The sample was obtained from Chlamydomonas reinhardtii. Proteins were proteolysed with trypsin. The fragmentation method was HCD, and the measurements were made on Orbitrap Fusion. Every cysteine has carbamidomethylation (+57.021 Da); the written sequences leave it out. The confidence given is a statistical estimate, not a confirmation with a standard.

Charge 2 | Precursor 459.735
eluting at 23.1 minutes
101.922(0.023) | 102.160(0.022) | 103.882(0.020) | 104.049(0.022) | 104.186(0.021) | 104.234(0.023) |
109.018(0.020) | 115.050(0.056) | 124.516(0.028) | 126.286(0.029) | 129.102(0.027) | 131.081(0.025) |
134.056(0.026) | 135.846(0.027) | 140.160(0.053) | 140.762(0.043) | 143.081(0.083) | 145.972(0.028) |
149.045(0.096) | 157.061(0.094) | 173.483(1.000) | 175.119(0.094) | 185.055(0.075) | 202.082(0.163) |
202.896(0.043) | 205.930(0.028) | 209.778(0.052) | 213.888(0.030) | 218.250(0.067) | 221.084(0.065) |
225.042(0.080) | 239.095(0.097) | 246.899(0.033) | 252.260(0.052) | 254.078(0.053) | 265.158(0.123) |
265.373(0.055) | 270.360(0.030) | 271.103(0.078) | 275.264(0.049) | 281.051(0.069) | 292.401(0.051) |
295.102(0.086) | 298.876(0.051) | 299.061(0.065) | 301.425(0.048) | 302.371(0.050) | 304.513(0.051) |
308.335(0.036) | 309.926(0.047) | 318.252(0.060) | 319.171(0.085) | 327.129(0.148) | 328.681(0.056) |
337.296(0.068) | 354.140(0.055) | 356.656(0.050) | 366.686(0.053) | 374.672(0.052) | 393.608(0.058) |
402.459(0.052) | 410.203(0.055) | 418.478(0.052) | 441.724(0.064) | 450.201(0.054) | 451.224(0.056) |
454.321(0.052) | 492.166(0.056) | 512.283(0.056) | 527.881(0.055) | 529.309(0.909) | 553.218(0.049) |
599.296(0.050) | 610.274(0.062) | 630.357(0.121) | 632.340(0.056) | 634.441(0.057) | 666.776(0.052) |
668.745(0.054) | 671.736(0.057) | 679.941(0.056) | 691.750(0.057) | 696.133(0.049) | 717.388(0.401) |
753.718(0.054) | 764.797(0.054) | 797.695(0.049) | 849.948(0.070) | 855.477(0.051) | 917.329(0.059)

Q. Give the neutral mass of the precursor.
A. A neutral mass of 917.455 Da follows from (m/z − 1.00728) × 2.

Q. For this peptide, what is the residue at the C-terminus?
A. Arginine [R].

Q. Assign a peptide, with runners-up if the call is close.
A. SNSTPLGSR, very high

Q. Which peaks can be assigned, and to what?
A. {"y1": 175.12, "y3": 319.17, "y5": 529.31, "y5(2+)": 265.16, "y6": 630.36, "y7": 717.39, "b2": 202.08, "y5-17": 512.28, "b2-17": 185.06, "b3-18": 271.10, "prec-17(2+)": 451.22}

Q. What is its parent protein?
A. Rubisco LSMT substrate-binding domain-containing protein (CHLRE_16g661350v5, A0A2K3CTJ0), residues 411 to 419.

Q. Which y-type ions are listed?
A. y1, y3, y5, y6 and y7.

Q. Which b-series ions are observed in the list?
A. b2.